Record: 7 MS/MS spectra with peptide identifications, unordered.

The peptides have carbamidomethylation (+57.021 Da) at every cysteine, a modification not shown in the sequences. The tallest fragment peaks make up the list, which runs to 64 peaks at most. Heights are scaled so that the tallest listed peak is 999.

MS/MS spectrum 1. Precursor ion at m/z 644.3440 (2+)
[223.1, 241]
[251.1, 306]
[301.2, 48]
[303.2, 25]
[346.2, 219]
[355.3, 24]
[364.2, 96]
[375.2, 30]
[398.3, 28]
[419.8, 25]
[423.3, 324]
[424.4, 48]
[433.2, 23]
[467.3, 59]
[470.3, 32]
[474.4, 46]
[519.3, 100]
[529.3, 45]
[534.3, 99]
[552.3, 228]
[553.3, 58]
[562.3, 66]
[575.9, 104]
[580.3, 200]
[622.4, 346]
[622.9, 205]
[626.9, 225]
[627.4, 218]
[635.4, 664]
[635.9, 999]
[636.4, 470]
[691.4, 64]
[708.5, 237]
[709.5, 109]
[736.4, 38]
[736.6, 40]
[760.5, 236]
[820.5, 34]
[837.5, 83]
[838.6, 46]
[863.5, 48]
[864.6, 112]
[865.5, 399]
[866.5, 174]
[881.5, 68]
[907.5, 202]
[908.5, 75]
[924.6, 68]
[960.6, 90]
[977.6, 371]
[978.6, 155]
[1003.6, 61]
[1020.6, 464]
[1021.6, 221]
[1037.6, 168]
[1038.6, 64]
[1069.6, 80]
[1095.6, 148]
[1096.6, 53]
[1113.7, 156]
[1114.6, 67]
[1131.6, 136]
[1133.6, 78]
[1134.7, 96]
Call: HIISEREFTR, high
PTMs: none
Formula: C56H90N18O17
Stretches of unproven order: F8-T9
What each peak is:
[223.1, 241] a2
[251.1, 306] b2
[301.2, 48] ?
[303.2, 25] ?
[346.2, 219] b3-18
[355.3, 24] ?
[364.2, 96] b3
[375.2, 30] ?
[398.3, 28] ?
[419.8, 25] ?
[423.3, 324] y3
[424.4, 48] y3 M+1
[433.2, 23] ?
[467.3, 59] ?
[470.3, 32] ?
[474.4, 46] ?
[519.3, 100] y8^2
[529.3, 45] ?
[534.3, 99] y4-18
[552.3, 228] y4
[553.3, 58] y4 M+1
[562.3, 66] b5-18
[575.9, 104] y9^2
[580.3, 200] b5
[622.4, 346] ?
[622.9, 205] ?
[626.9, 225] ?
[627.4, 218] ?
[635.4, 664] precursor-18^2
[635.9, 999] ?
[636.4, 470] ?
[691.4, 64] y5-17
[708.5, 237] y5
[709.5, 109] y5 M+1
[736.4, 38] b6
[736.6, 40] ?
[760.5, 236] ?
[820.5, 34] y6-17
[837.5, 83] y6
[838.6, 46] y6 M+1
[863.5, 48] ?
[864.6, 112] ?
[865.5, 399] b7
[866.5, 174] b7 M+1
[881.5, 68] ?
[907.5, 202] y7-17
[908.5, 75] y7-17 M+1
[924.6, 68] y7
[960.6, 90] ?
[977.6, 371] ?
[978.6, 155] ?
[1003.6, 61] ?
[1020.6, 464] ?
[1021.6, 221] ?
[1037.6, 168] y8
[1038.6, 64] y8 M+1
[1069.6, 80] ?
[1095.6, 148] b9-18
[1096.6, 53] ?
[1113.7, 156] b9
[1114.6, 67] b9 M+1
[1131.6, 136] ?
[1133.6, 78] y9-17
[1134.7, 96] ?

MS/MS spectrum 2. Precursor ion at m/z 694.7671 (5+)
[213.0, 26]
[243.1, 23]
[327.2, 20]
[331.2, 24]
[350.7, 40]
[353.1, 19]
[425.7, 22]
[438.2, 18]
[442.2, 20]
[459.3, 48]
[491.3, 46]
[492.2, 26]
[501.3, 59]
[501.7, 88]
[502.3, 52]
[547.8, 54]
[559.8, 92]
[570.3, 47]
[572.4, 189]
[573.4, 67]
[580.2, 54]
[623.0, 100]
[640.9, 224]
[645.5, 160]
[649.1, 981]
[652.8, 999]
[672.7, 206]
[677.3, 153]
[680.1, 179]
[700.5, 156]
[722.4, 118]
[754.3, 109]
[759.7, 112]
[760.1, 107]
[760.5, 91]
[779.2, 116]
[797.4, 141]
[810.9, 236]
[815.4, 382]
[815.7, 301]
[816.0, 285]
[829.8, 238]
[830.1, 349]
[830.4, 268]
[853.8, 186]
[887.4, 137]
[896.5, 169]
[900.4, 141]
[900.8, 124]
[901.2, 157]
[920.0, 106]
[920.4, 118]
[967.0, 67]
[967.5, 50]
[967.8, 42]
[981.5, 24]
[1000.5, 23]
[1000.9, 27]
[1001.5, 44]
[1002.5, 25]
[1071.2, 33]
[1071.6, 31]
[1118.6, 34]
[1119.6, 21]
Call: LVPEWEPTQILAAVAEVRDHSGGNEAQLQALK, fairly high
PTMs: none
Formula: C153H245N43O49
Stretches of unproven order: L1-V2, P3-E6, P7-I10, A12-G22, G23-N24, E25-A26, A30-K32
What each peak is:
[213.0, 26] b2
[243.1, 23] ?
[327.2, 20] ?
[331.2, 24] y3
[350.7, 40] ?
[353.1, 19] ?
[425.7, 22] ?
[438.2, 18] ?
[442.2, 20] ?
[459.3, 48] y4
[491.3, 46] ?
[492.2, 26] ?
[501.3, 59] ?
[501.7, 88] ?
[502.3, 52] ?
[547.8, 54] ?
[559.8, 92] ?
[570.3, 47] ?
[572.4, 189] y5
[573.4, 67] y5 M+1
[580.2, 54] ?
[623.0, 100] ?
[640.9, 224] ?
[645.5, 160] ?
[649.1, 981] ?
[652.8, 999] ?
[672.7, 206] ?
[677.3, 153] ?
[680.1, 179] ?
[700.5, 156] y6
[722.4, 118] y21^3
[754.3, 109] b6
[759.7, 112] ?
[760.1, 107] y22^3
[760.5, 91] ?
[779.2, 116] ?
[797.4, 141] ?
[810.9, 236] ?
[815.4, 382] ?
[815.7, 301] ?
[816.0, 285] ?
[829.8, 238] ?
[830.1, 349] ?
[830.4, 268] ?
[853.8, 186] ?
[887.4, 137] ?
[896.5, 169] ?
[900.4, 141] y8
[900.8, 124] ?
[901.2, 157] ?
[920.0, 106] ?
[920.4, 118] ?
[967.0, 67] ?
[967.5, 50] ?
[967.8, 42] ?
[981.5, 24] ?
[1000.5, 23] ?
[1000.9, 27] ?
[1001.5, 44] ?
[1002.5, 25] ?
[1071.2, 33] ?
[1071.6, 31] y10
[1118.6, 34] ?
[1119.6, 21] ?

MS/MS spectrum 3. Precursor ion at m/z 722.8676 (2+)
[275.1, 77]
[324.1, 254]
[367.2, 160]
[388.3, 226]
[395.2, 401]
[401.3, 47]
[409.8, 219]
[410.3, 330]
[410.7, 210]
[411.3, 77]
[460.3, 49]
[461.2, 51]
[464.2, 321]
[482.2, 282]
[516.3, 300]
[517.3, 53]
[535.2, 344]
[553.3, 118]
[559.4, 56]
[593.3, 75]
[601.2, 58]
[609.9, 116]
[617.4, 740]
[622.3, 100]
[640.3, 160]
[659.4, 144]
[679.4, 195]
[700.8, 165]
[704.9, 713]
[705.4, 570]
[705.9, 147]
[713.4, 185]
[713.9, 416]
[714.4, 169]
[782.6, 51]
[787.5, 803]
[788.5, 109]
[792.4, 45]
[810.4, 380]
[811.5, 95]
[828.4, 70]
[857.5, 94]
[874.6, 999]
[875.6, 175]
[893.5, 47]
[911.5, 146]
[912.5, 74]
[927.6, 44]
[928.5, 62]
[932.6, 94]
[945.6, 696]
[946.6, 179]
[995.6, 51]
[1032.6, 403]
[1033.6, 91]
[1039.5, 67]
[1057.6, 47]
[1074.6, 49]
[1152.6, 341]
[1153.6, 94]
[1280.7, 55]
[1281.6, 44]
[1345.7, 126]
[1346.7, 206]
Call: EPDASASGLTQLQK, high
PTMs: none
Formula: C60H101N17O24
Stretches of unproven order: E1-P2, D3-A4, G8-L9, Q13-K14
What each peak is:
[275.1, 77] y2
[324.1, 254] b3-18
[367.2, 160] ?
[388.3, 226] y3
[395.2, 401] b4-18
[401.3, 47] ?
[409.8, 219] ?
[410.3, 330] ?
[410.7, 210] ?
[411.3, 77] ?
[460.3, 49] ?
[461.2, 51] ?
[464.2, 321] ?
[482.2, 282] b5-18
[516.3, 300] y4
[517.3, 53] y4 M+1
[535.2, 344] ?
[553.3, 118] b6-18
[559.4, 56] ?
[593.3, 75] ?
[601.2, 58] ?
[609.9, 116] y12^2
[617.4, 740] y5
[622.3, 100] ?
[640.3, 160] b7-18
[659.4, 144] ?
[679.4, 195] ?
[700.8, 165] ?
[704.9, 713] ?
[705.4, 570] ?
[705.9, 147] ?
[713.4, 185] ?
[713.9, 416] precursor-18^2
[714.4, 169] ?
[782.6, 51] ?
[787.5, 803] y7
[788.5, 109] y7 M+1
[792.4, 45] ?
[810.4, 380] b9-18
[811.5, 95] b9-18 M+1
[828.4, 70] b9
[857.5, 94] y8-17
[874.6, 999] y8
[875.6, 175] y8 M+1
[893.5, 47] ?
[911.5, 146] b10-18
[912.5, 74] ?
[927.6, 44] y9-18
[928.5, 62] y9-17
[932.6, 94] ?
[945.6, 696] y9
[946.6, 179] y9 M+1
[995.6, 51] ?
[1032.6, 403] y10
[1033.6, 91] y10 M+1
[1039.5, 67] b11-18
[1057.6, 47] b11
[1074.6, 49] ?
[1152.6, 341] b12-18
[1153.6, 94] ?
[1280.7, 55] b13-18
[1281.6, 44] ?
[1345.7, 126] ?
[1346.7, 206] ?

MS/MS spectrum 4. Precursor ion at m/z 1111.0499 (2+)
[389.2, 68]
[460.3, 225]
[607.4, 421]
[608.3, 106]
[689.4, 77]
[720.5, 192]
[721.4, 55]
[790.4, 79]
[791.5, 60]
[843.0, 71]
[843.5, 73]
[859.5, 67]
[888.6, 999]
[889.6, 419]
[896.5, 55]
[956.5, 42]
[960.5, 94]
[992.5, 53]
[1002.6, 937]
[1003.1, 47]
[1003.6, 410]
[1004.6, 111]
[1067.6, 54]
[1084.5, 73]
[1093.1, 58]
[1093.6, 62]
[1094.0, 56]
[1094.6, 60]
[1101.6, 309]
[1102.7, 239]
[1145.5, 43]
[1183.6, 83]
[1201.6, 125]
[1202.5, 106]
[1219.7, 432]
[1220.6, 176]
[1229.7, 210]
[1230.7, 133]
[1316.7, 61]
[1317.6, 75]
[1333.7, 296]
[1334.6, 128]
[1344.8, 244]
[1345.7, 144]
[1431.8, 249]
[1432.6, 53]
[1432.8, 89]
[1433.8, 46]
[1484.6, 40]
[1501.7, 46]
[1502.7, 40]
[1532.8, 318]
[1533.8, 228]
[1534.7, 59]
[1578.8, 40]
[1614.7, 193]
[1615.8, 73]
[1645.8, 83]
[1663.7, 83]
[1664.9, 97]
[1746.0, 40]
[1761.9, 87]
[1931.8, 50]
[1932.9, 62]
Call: STLQQMTSDQVNPALFAVDR, high
PTMs: none
Formula: C94H153N27O33S
Stretches of unproven order: T2-L3, V18-R20
What each peak is:
[389.2, 68] y3
[460.3, 225] y4
[607.4, 421] y5
[608.3, 106] y5 M+1
[689.4, 77] b6
[720.5, 192] y6
[721.4, 55] y6 M+1
[790.4, 79] b7
[791.5, 60] y7
[843.0, 71] ?
[843.5, 73] ?
[859.5, 67] b8-18
[888.6, 999] y8
[889.6, 419] y8 M+1
[896.5, 55] y16^2
[956.5, 42] ?
[960.5, 94] y17^2
[992.5, 53] b9
[1002.6, 937] y9
[1003.1, 47] ?
[1003.6, 410] ?
[1004.6, 111] ?
[1067.6, 54] y19^2
[1084.5, 73] ?
[1093.1, 58] ?
[1093.6, 62] ?
[1094.0, 56] ?
[1094.6, 60] ?
[1101.6, 309] y10
[1102.7, 239] y10 M+1
[1145.5, 43] ?
[1183.6, 83] ?
[1201.6, 125] b11-18
[1202.5, 106] b11-18 M+1
[1219.7, 432] b11
[1220.6, 176] b11 M+1
[1229.7, 210] y11
[1230.7, 133] y11 M+1
[1316.7, 61] b12-17
[1317.6, 75] ?
[1333.7, 296] b12
[1334.6, 128] b12 M+1
[1344.8, 244] y12
[1345.7, 144] y12 M+1
[1431.8, 249] y13
[1432.6, 53] y13 M+1
[1432.8, 89] ?
[1433.8, 46] ?
[1484.6, 40] b14-17
[1501.7, 46] b14
[1502.7, 40] b14 M+1
[1532.8, 318] y14
[1533.8, 228] y14 M+1
[1534.7, 59] ?
[1578.8, 40] ?
[1614.7, 193] b15
[1615.8, 73] b15 M+1
[1645.8, 83] y15-18
[1663.7, 83] y15
[1664.9, 97] y15 M+1
[1746.0, 40] ?
[1761.9, 87] b16
[1931.8, 50] ?
[1932.9, 62] ?

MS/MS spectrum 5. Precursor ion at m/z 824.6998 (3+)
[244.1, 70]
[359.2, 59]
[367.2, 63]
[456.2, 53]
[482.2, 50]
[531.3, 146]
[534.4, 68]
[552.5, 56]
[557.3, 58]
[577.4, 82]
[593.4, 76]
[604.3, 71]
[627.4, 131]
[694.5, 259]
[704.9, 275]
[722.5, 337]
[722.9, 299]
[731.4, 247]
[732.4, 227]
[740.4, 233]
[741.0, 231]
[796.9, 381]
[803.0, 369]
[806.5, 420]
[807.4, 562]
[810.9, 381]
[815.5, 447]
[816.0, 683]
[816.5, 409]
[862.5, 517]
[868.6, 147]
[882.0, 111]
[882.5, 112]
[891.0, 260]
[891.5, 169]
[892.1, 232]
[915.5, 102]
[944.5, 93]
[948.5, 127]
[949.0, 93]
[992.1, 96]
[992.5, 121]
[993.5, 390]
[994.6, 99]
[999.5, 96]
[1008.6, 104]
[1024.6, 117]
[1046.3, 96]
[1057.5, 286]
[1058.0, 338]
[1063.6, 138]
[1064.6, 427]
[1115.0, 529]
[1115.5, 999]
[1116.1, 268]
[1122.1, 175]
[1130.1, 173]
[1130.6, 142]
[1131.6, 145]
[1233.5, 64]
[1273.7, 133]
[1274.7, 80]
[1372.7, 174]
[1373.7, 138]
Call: AADRDMATGLENYAMGLDSMDPK, fairly high
PTMs: none
Formula: C101H162N28O38S3
Stretches of unproven order: A1-A7, T8-E11, N12-Y13, G16-L17, P22-K23
What each peak is:
[244.1, 70] y2
[359.2, 59] y3
[367.2, 63] ?
[456.2, 53] ?
[482.2, 50] ?
[531.3, 146] ?
[534.4, 68] ?
[552.5, 56] ?
[557.3, 58] b11-18^2
[577.4, 82] y5
[593.4, 76] ?
[604.3, 71] ?
[627.4, 131] ?
[694.5, 259] ?
[704.9, 275] b13^2
[722.5, 337] ?
[722.9, 299] ?
[731.4, 247] b7
[732.4, 227] ?
[740.4, 233] b14^2
[741.0, 231] ?
[796.9, 381] b15-18^2
[803.0, 369] ?
[806.5, 420] ?
[807.4, 562] ?
[810.9, 381] ?
[815.5, 447] ?
[816.0, 683] ?
[816.5, 409] ?
[862.5, 517] y8
[868.6, 147] ?
[882.0, 111] b17-18^2
[882.5, 112] ?
[891.0, 260] b17^2
[891.5, 169] ?
[892.1, 232] ?
[915.5, 102] ?
[944.5, 93] ?
[948.5, 127] b18^2
[949.0, 93] ?
[992.1, 96] b19^2
[992.5, 121] ?
[993.5, 390] y9
[994.6, 99] y9 M+1
[999.5, 96] ?
[1008.6, 104] ?
[1024.6, 117] ?
[1046.3, 96] ?
[1057.5, 286] b20^2
[1058.0, 338] ?
[1063.6, 138] ?
[1064.6, 427] y10
[1115.0, 529] b21^2
[1115.5, 999] ?
[1116.1, 268] ?
[1122.1, 175] ?
[1130.1, 173] ?
[1130.6, 142] ?
[1131.6, 145] b11
[1233.5, 64] ?
[1273.7, 133] ?
[1274.7, 80] ?
[1372.7, 174] ?
[1373.7, 138] ?

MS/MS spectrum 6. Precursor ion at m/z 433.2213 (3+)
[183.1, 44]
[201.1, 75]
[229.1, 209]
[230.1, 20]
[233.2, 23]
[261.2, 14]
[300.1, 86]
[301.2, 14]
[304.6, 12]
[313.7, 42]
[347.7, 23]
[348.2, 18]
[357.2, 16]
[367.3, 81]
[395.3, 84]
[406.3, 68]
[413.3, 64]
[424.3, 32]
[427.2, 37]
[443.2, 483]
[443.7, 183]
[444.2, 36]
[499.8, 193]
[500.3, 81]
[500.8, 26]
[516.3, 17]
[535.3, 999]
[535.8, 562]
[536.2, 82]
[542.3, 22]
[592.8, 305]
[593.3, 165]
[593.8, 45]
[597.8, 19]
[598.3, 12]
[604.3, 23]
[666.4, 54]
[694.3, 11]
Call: LDALGSDEGHRK, fairly high
PTMs: none
Formula: C53H88N18O20
Stretches of unproven order: G5-D7, E8-K12
What each peak is:
[183.1, 44] ?
[201.1, 75] a2
[229.1, 209] b2
[230.1, 20] ?
[233.2, 23] ?
[261.2, 14] ?
[300.1, 86] b3
[301.2, 14] ?
[304.6, 12] ?
[313.7, 42] y5^2
[347.7, 23] ?
[348.2, 18] ?
[357.2, 16] ?
[367.3, 81] ?
[395.3, 84] b4-18
[406.3, 68] ?
[413.3, 64] b4
[424.3, 32] ?
[427.2, 37] ?
[443.2, 483] y8^2
[443.7, 183] ?
[444.2, 36] ?
[499.8, 193] y9^2
[500.3, 81] ?
[500.8, 26] ?
[516.3, 17] ?
[535.3, 999] y10^2
[535.8, 562] ?
[536.2, 82] ?
[542.3, 22] ?
[592.8, 305] y11^2
[593.3, 165] ?
[593.8, 45] ?
[597.8, 19] ?
[598.3, 12] ?
[604.3, 23] ?
[666.4, 54] ?
[694.3, 11] ?

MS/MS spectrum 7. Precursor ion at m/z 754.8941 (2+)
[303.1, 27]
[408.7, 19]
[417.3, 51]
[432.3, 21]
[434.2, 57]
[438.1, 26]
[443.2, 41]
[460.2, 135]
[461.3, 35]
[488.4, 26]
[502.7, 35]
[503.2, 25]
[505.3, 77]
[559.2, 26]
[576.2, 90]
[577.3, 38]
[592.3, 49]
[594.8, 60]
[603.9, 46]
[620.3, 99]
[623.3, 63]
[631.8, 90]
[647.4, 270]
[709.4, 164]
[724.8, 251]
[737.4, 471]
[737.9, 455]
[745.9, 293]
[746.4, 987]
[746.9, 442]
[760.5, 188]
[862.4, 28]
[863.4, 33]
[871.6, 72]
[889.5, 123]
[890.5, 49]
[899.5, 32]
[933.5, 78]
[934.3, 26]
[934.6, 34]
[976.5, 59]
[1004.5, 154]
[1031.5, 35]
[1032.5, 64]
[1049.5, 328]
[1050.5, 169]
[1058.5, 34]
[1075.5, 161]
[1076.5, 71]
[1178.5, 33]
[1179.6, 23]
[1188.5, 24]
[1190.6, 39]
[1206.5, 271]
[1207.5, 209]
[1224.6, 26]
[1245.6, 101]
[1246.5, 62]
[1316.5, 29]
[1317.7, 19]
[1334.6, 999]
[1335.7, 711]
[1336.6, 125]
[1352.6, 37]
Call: VFGRCELAAAMKR, high
PTMs: only the fixed ones
Formula: C64H109N21O17S2
Stretches of unproven order: V1-F2, G3-R4
What each peak is:
[303.1, 27] y2
[408.7, 19] ?
[417.3, 51] ?
[432.3, 21] a4
[434.2, 57] y3
[438.1, 26] ?
[443.2, 41] b4-17
[460.2, 135] b4
[461.3, 35] b4 M+1
[488.4, 26] ?
[502.7, 35] ?
[503.2, 25] ?
[505.3, 77] y4
[559.2, 26] y5-17
[576.2, 90] y5
[577.3, 38] y5 M+1
[592.3, 49] a5
[594.8, 60] ?
[603.9, 46] ?
[620.3, 99] b5
[623.3, 63] ?
[631.8, 90] y11^2
[647.4, 270] y6
[709.4, 164] ?
[724.8, 251] ?
[737.4, 471] ?
[737.9, 455] ?
[745.9, 293] precursor-18^2
[746.4, 987] ?
[746.9, 442] precursor-17^2
[760.5, 188] y7
[862.4, 28] b7
[863.4, 33] ?
[871.6, 72] y8-18
[889.5, 123] y8
[890.5, 49] y8 M+1
[899.5, 32] ?
[933.5, 78] b8
[934.3, 26] b8 M+1
[934.6, 34] ?
[976.5, 59] a9
[1004.5, 154] b9
[1031.5, 35] y9-18
[1032.5, 64] y9-17
[1049.5, 328] y9
[1050.5, 169] y9 M+1
[1058.5, 34] b10-17
[1075.5, 161] b10
[1076.5, 71] b10 M+1
[1178.5, 33] a11
[1179.6, 23] ?
[1188.5, 24] ?
[1190.6, 39] ?
[1206.5, 271] b11
[1207.5, 209] b11 M+1
[1224.6, 26] ?
[1245.6, 101] y11-17
[1246.5, 62] y11-17 M+1
[1316.5, 29] ?
[1317.7, 19] ?
[1334.6, 999] b12
[1335.7, 711] b12 M+1
[1336.6, 125] ?
[1352.6, 37] ?

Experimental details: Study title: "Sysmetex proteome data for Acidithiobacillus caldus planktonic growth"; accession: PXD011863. The sample comes from Acidithiobacillus caldus. Part of a biomining project studying planktonic and mineral-attached (biofilm) cells of acidophilic bacteria during chalcopyrite bioleaching, alone or in combinations and inoculation orders. This dataset holds proteomes of planktonic Acidithiobacillus caldus cells. The protease used was trypsin. What were the spectra measured on? LTQ Orbitrap Elite. MS2 resolution: low (0.5 m/z tolerance).